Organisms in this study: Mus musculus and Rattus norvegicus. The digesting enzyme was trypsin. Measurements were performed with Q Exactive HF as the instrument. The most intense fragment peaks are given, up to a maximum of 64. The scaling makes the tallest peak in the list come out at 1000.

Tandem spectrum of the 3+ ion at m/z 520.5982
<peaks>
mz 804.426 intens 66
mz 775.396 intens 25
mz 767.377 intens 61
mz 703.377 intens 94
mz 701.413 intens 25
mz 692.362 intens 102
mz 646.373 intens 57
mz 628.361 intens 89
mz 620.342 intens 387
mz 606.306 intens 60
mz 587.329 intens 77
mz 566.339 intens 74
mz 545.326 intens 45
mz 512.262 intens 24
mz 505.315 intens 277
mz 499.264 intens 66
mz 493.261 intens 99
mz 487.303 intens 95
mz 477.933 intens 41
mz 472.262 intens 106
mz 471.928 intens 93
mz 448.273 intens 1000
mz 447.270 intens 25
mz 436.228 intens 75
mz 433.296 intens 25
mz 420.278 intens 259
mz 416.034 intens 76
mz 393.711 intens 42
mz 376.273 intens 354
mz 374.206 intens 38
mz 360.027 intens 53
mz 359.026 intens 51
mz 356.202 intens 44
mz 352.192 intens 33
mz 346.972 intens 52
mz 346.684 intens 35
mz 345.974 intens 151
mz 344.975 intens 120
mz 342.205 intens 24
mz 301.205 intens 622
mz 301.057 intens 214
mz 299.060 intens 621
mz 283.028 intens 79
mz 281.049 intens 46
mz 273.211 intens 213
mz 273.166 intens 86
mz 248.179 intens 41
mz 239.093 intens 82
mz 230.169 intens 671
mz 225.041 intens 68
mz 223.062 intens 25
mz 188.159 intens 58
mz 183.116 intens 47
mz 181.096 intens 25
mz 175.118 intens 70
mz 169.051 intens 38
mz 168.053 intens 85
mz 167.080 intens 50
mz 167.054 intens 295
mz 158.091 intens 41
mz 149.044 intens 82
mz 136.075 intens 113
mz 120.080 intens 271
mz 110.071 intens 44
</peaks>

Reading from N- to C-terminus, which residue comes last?
K, lysine.

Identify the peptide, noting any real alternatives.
{"[TMT6plex]-AFPM[Oxidation]TM[Oxidation]DEK[TMT6plex]": 0.99}

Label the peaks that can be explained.
y1 = 376.273; y2 = 505.315; y3 = 620.342; y4 = 767.377; b1 = 301.205; b2 = 448.273; b3 = 545.326; b4 = 692.362; y2-H2O = 487.303; y4-CH4SO = 703.377; y5-CH4SO = 804.426; b4-CH4SO = 628.361; b5-H2O = 775.396; a1 = 273.211; a2 = 420.278; prec-CH4SO^3 = 499.264; imm(F) = 120.080; tag ion = 230.169

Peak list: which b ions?
b1, b2, b3 and b4.

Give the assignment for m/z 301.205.
m/z 301.205 is identified as b1, representing the first residue (A), charge 1+.

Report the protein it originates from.
Cullin-3 (Cul3, Q9JLV5, Mus musculus), residues 20 to 28 (not unique: other genes encoding it, 2).